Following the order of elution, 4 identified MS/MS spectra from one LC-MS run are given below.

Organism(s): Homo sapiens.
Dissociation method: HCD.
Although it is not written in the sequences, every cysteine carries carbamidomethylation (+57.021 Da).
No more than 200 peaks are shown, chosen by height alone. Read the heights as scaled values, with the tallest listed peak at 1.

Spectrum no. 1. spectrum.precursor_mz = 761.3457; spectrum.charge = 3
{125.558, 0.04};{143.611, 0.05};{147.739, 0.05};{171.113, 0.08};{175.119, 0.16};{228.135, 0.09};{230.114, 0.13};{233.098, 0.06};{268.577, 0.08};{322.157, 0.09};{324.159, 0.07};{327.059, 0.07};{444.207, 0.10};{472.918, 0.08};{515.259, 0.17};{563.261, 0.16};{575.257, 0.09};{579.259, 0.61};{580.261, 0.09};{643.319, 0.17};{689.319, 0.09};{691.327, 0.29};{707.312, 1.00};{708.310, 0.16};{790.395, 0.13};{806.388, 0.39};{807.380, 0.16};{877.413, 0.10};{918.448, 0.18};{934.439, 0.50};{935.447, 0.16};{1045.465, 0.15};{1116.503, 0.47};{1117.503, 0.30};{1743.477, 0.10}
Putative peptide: IGSGEMGAGDGLAMTGAVQEQM(+15.99)R
ID confidence: fairly high
Also possible: IGSGEMGAGDGLAM(+15.99)TGAVQEQMR (very low)
These differ only in where the modification sits.
Fragment matches, taking the likeliest candidate: [(175.119, "y1+"), (322.157, "y2+"), (579.259, "y4+"), (707.312, "y5+"), (806.388, "y6+"), (877.413, "y7+"), (934.439, "y8+"), (171.113, "b2+"), (444.207, "b5+"), (575.257, "b6+"), (1045.465, "b12+"), (1116.503, "b13+"), (515.259, "y4-CH4SO+"), (643.319, "y5-CH4SO+"), (689.319, "y5-H2O+"), (228.135, "int(VQ)"), (230.114, "int(TGA)"), (233.098, "int(MT)"), (580.261, "y4+ 13C"), (708.310, "y5+ 13C"), (935.447, "y8+ 13C"), (1117.503, "b13+ 13C")]

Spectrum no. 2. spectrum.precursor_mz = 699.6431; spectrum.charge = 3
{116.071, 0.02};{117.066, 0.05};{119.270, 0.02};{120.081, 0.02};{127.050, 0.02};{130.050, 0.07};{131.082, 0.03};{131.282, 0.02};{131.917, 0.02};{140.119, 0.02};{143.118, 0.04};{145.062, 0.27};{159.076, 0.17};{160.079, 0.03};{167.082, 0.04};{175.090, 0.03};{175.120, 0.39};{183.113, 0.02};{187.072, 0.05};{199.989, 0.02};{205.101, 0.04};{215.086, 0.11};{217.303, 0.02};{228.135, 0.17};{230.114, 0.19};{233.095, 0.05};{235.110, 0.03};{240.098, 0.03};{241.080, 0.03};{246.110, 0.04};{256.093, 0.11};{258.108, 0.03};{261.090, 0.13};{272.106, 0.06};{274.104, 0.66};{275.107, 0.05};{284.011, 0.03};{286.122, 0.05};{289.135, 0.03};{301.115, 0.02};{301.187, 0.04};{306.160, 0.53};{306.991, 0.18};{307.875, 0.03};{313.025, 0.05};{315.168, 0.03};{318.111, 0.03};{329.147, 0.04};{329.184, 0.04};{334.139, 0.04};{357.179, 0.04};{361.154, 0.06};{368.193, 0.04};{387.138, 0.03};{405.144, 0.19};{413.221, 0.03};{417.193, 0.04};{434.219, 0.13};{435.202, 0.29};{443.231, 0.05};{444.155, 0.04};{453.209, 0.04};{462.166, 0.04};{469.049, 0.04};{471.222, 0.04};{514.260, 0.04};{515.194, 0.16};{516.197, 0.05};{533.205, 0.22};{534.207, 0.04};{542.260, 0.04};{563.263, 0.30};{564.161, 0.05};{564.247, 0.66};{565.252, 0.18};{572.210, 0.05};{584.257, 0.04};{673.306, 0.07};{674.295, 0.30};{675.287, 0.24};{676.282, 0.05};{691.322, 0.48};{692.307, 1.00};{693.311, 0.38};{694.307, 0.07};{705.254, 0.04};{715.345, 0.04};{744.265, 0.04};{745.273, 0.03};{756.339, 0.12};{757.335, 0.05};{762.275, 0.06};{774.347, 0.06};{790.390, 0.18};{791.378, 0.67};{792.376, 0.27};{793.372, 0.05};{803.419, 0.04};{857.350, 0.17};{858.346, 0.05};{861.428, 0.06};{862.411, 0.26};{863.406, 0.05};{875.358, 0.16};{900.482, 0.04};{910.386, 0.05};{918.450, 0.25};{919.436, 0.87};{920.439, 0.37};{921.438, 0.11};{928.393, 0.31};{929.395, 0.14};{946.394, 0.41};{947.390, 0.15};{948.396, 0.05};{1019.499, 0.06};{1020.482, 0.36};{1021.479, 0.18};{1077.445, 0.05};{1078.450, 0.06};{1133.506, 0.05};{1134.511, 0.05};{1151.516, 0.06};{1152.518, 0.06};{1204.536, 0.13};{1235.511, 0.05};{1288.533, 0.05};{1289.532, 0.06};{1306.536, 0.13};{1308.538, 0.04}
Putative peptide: SGEMGAGDGLAMTGAVQEQ(+0.98)MR
ID confidence: fairly high
Also possible: SGEMGAGDGLAMTGAVQ(+0.98)EQMR (very low)
These differ only in where the modification sits.
Fragment matches, taking the likeliest candidate: [(175.120, "y1+"), (306.160, "y2+"), (435.202, "y3+"), (564.247, "y4+"), (692.307, "y5+"), (791.378, "y6+"), (862.411, "y7+"), (919.436, "y8+"), (1020.482, "y9+"), (1151.516, "y10+"), (145.062, "b2+"), (274.104, "b3+"), (405.144, "b4+"), (462.166, "b5+"), (533.205, "b6+"), (705.254, "b8+"), (762.275, "b9+"), (875.358, "b10+"), (946.394, "b11+"), (1077.445, "b12+"), (1235.511, "b14+"), (1306.536, "b15+"), (289.135, "y2-NH3+"), (417.193, "y3-H2O+"), (674.295, "y5-H2O+"), (675.287, "y5-NH3+"), (774.347, "y6-NH3+"), (1133.506, "y10-H2O+"), (1204.536, "y11-H2O+"), (127.050, "b2-H2O+"), (256.093, "b3-H2O+"), (387.138, "b4-H2O+"), (444.155, "b5-H2O+"), (515.194, "b6-H2O+"), (572.210, "b7-H2O+"), (744.265, "b9-H2O+"), (857.350, "b10-H2O+"), (928.393, "b11-H2O+"), (1288.533, "b15-H2O+"), (117.066, "a2+"), (246.110, "a3+"), (131.082, "int(TG-CO)"), (159.076, "int(TG)"), (187.072, "int(GE)"), (205.101, "int(MT-CO)"), (215.086, "int(MT-H2O)"), (228.135, "int(VQ)"), (230.114, "int(TGA)"), (233.095, "int(MT)"), (240.098, "int(QE-H2O)"), (258.108, "int(QE)"), (261.090, "int(EM)"), (301.115, "int(GAGD)"), (318.111, "int(GEM)"), (329.184, "int(TGAV)"), (357.179, "int(VQE)"), (361.154, "int(AMTG)"), (160.079, "int(TG) 13C"), (275.107, "b3+ 13C"), (516.197, "b6-H2O+ 13C"), (534.207, "b6+ 13C"), (565.252, "y4+ 13C"), (693.311, "y5+ 13C"), (745.273, "b9-H2O+ 13C"), (792.376, "y6+ 13C"), (858.346, "b10-H2O+ 13C"), (920.439, "y8+ 13C"), (921.438, "y8+ 13C2"), (929.395, "b11-H2O+ 13C"), (947.390, "b11+ 13C"), (948.396, "b11+ 13C2"), (1021.479, "y9+ 13C"), (1078.450, "b12+ 13C"), (1134.511, "y10-H2O+ 13C"), (1152.518, "y10+ 13C"), (1289.532, "b15-H2O+ 13C")]

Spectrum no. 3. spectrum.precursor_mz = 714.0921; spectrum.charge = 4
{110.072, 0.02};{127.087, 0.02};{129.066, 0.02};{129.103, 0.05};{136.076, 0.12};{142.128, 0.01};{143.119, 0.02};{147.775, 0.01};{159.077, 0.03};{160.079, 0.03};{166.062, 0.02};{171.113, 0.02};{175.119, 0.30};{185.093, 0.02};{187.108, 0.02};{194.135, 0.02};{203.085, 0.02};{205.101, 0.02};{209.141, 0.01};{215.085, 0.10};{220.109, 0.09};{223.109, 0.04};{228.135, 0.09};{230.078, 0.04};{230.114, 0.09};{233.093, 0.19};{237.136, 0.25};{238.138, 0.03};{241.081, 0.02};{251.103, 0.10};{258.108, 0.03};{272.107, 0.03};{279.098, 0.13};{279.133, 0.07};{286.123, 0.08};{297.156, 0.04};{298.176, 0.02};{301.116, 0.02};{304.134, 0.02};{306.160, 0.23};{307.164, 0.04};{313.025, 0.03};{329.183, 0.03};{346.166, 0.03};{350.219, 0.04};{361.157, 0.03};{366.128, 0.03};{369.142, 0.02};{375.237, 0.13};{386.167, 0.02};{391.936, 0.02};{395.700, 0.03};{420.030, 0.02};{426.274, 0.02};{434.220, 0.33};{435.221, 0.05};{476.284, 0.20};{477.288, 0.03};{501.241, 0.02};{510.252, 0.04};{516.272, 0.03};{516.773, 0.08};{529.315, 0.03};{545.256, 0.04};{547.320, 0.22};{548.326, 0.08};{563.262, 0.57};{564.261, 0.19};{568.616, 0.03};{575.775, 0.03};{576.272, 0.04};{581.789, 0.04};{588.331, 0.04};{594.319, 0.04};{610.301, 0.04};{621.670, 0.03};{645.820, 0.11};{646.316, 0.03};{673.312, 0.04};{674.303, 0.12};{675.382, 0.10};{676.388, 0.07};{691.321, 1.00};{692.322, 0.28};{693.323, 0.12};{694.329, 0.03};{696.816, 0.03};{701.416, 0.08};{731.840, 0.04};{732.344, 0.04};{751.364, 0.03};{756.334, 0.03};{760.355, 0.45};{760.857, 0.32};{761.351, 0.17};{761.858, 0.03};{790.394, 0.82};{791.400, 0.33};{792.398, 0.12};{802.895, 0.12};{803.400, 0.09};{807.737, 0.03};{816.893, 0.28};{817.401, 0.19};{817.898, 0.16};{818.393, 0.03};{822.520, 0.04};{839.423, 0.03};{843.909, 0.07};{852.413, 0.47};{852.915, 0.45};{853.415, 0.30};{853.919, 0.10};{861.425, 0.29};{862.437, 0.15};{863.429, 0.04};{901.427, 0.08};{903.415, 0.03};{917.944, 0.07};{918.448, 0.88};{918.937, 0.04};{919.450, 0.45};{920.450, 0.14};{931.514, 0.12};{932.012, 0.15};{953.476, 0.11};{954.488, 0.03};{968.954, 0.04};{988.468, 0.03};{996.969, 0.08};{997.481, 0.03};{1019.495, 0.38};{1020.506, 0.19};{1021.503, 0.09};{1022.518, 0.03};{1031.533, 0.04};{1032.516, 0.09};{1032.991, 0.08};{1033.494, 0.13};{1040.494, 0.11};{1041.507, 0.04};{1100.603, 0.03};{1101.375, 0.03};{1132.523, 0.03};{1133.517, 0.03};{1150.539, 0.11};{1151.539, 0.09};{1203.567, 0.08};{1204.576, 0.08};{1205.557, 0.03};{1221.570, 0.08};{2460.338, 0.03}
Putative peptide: VHLTHIGSGEMGAGDGLAMTGAVQEQMR
ID confidence: high
Also possible: none in contention
Fragment matches: [(175.119, "y1+"), (306.160, "y2+"), (434.220, "y3+"), (563.262, "y4+"), (691.321, "y5+"), (346.166, "y5++"), (790.394, "y6+"), (395.700, "y6++"), (861.425, "y7+"), (918.448, "y8+"), (1019.495, "y9+"), (510.252, "y9++"), (1150.539, "y10+"), (575.775, "y10++"), (1221.570, "y11+"), (1133.517, "y23++"), (237.136, "b2+"), (350.219, "b3+"), (588.331, "b5+"), (701.416, "b6+"), (1031.533, "b10+"), (516.272, "b10++"), (581.789, "b11++"), (610.301, "b12++"), (645.820, "b13++"), (731.840, "b15++"), (760.355, "b16++"), (816.893, "b17++"), (852.413, "b18++"), (568.616, "b18+++"), (917.944, "b19++"), (996.969, "b21++"), (545.256, "y4-H2O+"), (673.312, "y5-H2O+"), (674.303, "y5-NH3+"), (901.427, "y8-NH3+"), (501.241, "y9-H2O++"), (1132.523, "y10-H2O+"), (1203.567, "y11-H2O+"), (903.415, "y18-NH3++"), (209.141, "a2+"), (129.066, "int(GA)"), (143.119, "int(IG-CO)"), (159.077, "int(TG)"), (171.113, "int(IG)"), (203.085, "int(AM)"), (228.135, "int(VQ)"), (230.078, "int(GDG)"), (230.114, "int(TGA)"), (258.108, "int(QE)"), (286.123, "int(AMT-H2O)"), (301.116, "int(GAGD)"), (304.134, "int(AMT)"), (329.183, "int(TGAV)"), (361.157, "int(AMTG)"), (386.167, "int(QEQ)"), (110.072, "immonium H"), (238.138, "b2+ 13C"), (307.164, "y2+ 13C"), (435.221, "y3+ 13C"), (564.261, "y4+ 13C"), (646.316, "b13++ 13C"), (692.322, "y5+ 13C"), (693.323, "y5+ 13C2"), (694.329, "y5+ 13C3"), (732.344, "b15++ 13C"), (760.857, "b16++ 13C"), (761.351, "b16++ 13C2"), (761.858, "b16++ 13C3"), (791.400, "y6+ 13C"), (792.398, "y6+ 13C2"), (817.401, "b17++ 13C"), (817.898, "b17++ 13C2"), (818.393, "b17++ 13C3"), (852.915, "b18++ 13C"), (853.415, "b18++ 13C2"), (853.919, "b18++ 13C3"), (919.450, "y8+ 13C"), (920.450, "y8+ 13C2"), (1020.506, "y9+ 13C"), (1021.503, "y9+ 13C2"), (1151.539, "y10+ 13C"), (1204.576, "y11-H2O+ 13C")]

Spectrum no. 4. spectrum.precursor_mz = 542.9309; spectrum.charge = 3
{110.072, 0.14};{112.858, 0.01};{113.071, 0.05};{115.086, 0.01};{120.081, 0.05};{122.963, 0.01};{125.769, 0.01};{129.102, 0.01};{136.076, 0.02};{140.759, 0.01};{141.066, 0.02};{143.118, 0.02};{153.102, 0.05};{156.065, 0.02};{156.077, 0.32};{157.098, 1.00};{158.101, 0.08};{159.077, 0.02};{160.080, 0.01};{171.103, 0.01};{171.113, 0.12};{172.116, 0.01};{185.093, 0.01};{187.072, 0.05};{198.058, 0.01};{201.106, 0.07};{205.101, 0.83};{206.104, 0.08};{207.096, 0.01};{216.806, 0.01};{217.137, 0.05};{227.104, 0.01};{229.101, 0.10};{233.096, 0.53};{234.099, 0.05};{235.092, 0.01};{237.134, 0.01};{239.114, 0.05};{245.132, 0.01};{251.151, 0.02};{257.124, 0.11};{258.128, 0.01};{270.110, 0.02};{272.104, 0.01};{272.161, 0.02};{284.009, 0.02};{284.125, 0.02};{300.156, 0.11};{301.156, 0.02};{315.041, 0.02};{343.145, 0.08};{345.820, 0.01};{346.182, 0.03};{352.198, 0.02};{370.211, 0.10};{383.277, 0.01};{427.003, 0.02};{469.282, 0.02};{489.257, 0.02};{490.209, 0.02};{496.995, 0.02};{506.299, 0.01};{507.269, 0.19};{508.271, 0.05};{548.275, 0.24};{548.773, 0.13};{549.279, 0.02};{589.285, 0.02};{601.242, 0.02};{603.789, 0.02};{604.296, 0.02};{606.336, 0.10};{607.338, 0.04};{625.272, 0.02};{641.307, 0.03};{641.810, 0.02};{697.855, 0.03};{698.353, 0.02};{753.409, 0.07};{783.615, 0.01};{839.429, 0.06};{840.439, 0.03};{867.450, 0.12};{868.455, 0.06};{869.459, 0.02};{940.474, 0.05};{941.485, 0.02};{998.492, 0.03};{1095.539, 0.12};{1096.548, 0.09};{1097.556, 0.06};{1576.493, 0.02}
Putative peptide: TMIGEPMNFVHLTH
ID confidence: high
Also possible: none in contention
Fragment matches: [(156.077, "y1+"), (257.124, "y2+"), (370.211, "y3+"), (507.269, "y4+"), (606.336, "y5+"), (753.409, "y6+"), (867.450, "y7+"), (998.492, "y8+"), (1095.539, "y9+"), (548.275, "y9++"), (641.307, "y11++"), (697.855, "y12++"), (233.096, "b2+"), (346.182, "b3+"), (239.114, "y2-H2O+"), (352.198, "y3-H2O+"), (489.257, "y4-H2O+"), (245.132, "y4-H2O++"), (603.789, "y10-H2O++"), (205.101, "a2+"), (143.118, "int(IG-CO)"), (159.077, "int(GE-CO)"), (171.113, "int(IG)"), (187.072, "int(GE)"), (201.106, "int(PM-CO)"), (227.104, "int(EP)"), (229.101, "int(PM)"), (237.134, "int(VH)"), (251.151, "int(HL)"), (284.125, "int(GEP)"), (300.156, "int(IGE)"), (343.145, "int(PMN)"), (589.285, "int(PMNFV)"), (110.072, "immonium H"), (120.081, "immonium F"), (172.116, "int(IG) 13C"), (206.104, "a2+ 13C"), (234.099, "b2+ 13C"), (258.128, "y2+ 13C"), (301.156, "int(IGE) 13C"), (508.271, "y4+ 13C"), (548.773, "y9++ 13C"), (549.279, "y9++ 13C2"), (604.296, "y10-H2O++ 13C"), (607.338, "y5+ 13C"), (641.810, "y11++ 13C"), (698.353, "y12++ 13C"), (868.455, "y7+ 13C"), (869.459, "y7+ 13C2"), (1096.548, "y9+ 13C"), (1097.556, "y9+ 13C2")]